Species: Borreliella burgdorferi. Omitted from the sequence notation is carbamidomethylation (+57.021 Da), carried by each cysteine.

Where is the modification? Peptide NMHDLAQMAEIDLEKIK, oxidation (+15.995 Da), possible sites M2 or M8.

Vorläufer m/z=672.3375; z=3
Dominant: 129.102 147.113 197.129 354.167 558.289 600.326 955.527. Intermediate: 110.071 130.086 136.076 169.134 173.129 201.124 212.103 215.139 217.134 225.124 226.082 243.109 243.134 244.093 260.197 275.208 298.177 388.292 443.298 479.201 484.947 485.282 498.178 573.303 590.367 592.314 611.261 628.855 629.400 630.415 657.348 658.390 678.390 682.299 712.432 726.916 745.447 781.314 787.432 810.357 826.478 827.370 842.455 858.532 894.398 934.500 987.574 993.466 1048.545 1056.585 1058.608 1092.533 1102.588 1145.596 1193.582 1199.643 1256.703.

The site is M8: NMHDLAQM[Oxidation]AEIDLEKIK. b5 at 611.261, b6 at 682.299 and b7 at 810.357 can be matched with the modification on M8, but not with it on M2.

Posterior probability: 0.99
Labelled peaks: 110.071 (imm(H)); 129.102 (y1-H2O); 130.086 (y1-NH3); 147.113 (y1); 260.197 (y2); 388.292 (y3); 479.201 (b8(2+)); 485.282 (y8-H2O(2+)); 498.178 (b4); 611.261 (b5); 630.415 (y5); 682.299 (b6); 745.447 (y6); 810.357 (b7); 858.532 (y7); 987.574 (y8); 1058.608 (y9)